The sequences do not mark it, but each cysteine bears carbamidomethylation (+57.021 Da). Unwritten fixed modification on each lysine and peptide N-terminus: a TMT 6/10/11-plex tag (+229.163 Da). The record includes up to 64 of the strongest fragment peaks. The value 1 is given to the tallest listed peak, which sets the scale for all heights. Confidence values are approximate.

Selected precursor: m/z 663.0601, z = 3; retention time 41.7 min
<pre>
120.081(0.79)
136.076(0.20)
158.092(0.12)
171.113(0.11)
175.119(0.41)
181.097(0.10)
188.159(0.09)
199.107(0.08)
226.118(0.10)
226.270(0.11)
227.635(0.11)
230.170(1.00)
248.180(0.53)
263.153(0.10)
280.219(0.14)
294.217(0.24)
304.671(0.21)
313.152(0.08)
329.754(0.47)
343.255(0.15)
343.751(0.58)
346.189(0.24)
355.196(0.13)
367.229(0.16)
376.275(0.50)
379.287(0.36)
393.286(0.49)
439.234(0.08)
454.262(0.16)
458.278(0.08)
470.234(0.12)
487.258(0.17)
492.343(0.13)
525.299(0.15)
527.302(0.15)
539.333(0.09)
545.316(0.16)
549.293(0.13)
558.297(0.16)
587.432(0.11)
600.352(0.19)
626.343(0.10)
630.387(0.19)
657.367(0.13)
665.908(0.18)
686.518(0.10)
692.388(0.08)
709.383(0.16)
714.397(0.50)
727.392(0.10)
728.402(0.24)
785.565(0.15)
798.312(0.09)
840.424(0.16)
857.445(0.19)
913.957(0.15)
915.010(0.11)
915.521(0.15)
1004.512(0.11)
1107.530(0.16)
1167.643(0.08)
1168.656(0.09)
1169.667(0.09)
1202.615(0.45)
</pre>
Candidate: KVVPTFEAVAPQSR
P(correct): 99%
Other possibilities: none close
Mods: only the fixed ones | Calculated mass: 1986.1668 Da | Precursor mass error: -4.2 ppm | Intensity explained: 47% | Species: Homo sapiens | Neutral mass: 1986.158 Da | Order not fixed by the main ion series: P4-T5, P11-S13
Identified fragments:
<pre>
120.081(0.79) immonium F
136.076(0.20) ?
158.092(0.12) y1-NH3
171.113(0.11) ?
175.119(0.41) y1
181.097(0.10) ?
188.159(0.09) ?
199.107(0.08) ?
226.118(0.10) ?
226.270(0.11) ?
227.635(0.11) ?
230.170(1.00) whole tag
248.180(0.53) ?
263.153(0.10) ?
280.219(0.14) ?
294.217(0.24) b1 2+
304.671(0.21) ?
313.152(0.08) int(PQS)
329.754(0.47) ?
343.255(0.15) ?
343.751(0.58) b2 2+
346.189(0.24) ?
355.196(0.13) ?
367.229(0.16) ?
376.275(0.50) ?
379.287(0.36) ?
393.286(0.49) b3 2+
439.234(0.08) ?
454.262(0.16) ?
458.278(0.08) ?
470.234(0.12) y4-NH3
487.258(0.17) y4
492.343(0.13) b5 2+
525.299(0.15) ?
527.302(0.15) ?
539.333(0.09) ?
545.316(0.16) ?
549.293(0.13) ?
558.297(0.16) y5
587.432(0.11) b1
600.352(0.19) ?
626.343(0.10) ?
630.387(0.19) b7 2+
657.367(0.13) y6
665.908(0.18) b8 2+
686.518(0.10) ?
692.388(0.08) ?
709.383(0.16) ?
714.397(0.50) ?
727.392(0.10) ?
728.402(0.24) y7
785.565(0.15) b3
798.312(0.09) ?
840.424(0.16) y8-NH3
857.445(0.19) y8
913.957(0.15) ?
915.010(0.11) ?
915.521(0.15) ?
1004.512(0.11) y9
1107.530(0.16) ?
1167.643(0.08) ?
1168.656(0.09) ?
1169.667(0.09) ?
1202.615(0.45) y11
</pre>

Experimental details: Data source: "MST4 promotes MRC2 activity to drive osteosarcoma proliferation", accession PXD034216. Organism: Homo sapiens. The sample: strain: SaOS-2; material: osteosarcoma cells; tmt mix: MST4 overexpression and empty vector control, three replicates each. The digesting enzyme was trypsin. Acquisition: HCD on Orbitrap Fusion.